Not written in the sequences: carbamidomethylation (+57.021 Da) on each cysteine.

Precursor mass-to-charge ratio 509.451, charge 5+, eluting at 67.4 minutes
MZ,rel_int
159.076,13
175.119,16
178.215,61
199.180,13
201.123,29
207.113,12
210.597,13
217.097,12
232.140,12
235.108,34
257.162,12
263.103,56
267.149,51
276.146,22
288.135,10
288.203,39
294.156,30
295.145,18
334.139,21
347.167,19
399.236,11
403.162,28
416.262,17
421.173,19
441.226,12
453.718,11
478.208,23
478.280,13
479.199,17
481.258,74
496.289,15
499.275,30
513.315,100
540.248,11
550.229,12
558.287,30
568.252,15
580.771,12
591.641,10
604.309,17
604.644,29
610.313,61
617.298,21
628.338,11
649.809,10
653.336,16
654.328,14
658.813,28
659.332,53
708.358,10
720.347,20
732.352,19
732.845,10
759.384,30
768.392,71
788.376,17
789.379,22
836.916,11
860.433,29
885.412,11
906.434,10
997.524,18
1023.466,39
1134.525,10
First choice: FDASFFGVHPK(gg)QAHTMDPQLR (99%)
Elemental formula: C114H167N33O32S; Monoisotopic mass: 2542.2176 Da; Share of listed intensity explained: 53%; Protein: Fatty acid synthase (FASN, P49327); Location: 60-80; Observed mass: 2542.219 Da; Stretches of unproven order: F1-D2, G7-V8, P10-H14
Fragment ions:
internal AS	159.08
y1	175.12
a2	235.11
y4^2+	257.16
b2	263.10
internal FF-28	267.15
y2	288.20
internal GVH	294.16
internal FF	295.15
b3	334.14
y3-17	399.24
b4-18	403.16
y3	416.26
b4	421.17
internal FGVH	441.23
y4-17	496.29
y4	513.32
b5-18	550.23
y13^3+	558.29
y15^3+	610.31
y5	628.34
y16^3+	659.33
y17^3+	708.36
y6	759.38
y12^2+	768.39
y13^2+	836.92
y7	860.43

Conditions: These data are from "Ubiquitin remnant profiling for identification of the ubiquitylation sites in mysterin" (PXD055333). The sample was prepared from Homo sapiens. Sample conditions: strain: HEK293T; material: cells; genotype: mysterin RZ finger mutant (H4509A) overexpression; extract: K-ε-GG ubiquitin remnant peptide enrichment. Protein digestion was performed with trypsin. The mass spectrometer used was Orbitrap Fusion Lumos, with HCD as the fragmentation method.